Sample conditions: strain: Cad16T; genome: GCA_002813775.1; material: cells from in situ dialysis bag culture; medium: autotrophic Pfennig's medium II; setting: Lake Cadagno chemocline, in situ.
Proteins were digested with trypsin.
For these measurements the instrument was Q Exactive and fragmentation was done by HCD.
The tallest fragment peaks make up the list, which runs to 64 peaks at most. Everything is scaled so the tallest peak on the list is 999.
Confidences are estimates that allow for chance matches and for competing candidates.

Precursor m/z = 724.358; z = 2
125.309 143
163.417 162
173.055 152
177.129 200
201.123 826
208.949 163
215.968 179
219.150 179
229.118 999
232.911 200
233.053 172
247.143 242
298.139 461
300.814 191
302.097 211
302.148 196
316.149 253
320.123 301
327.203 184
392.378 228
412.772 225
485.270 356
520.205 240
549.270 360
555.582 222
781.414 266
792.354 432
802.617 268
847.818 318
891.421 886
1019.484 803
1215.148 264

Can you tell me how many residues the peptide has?
Peptide length = 13 residues.

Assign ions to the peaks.
549.270 -> y5 | 792.354 -> y7 +NE | 891.421 -> y8 +V | 1019.484 -> y9 +Q | 229.118 -> b2 +VE | 316.149 -> b3 +S | 485.270 -> y5-64 | 298.139 -> b3-18 | 201.123 -> a2

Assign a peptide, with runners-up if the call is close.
{"VESIQVNEGPTM(+15.99)K": 0.99}

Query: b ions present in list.
b2 and b3.

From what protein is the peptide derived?
Large ribosomal subunit protein uL22 (rplV, A0A2K8UDM2), residues 71 to 83.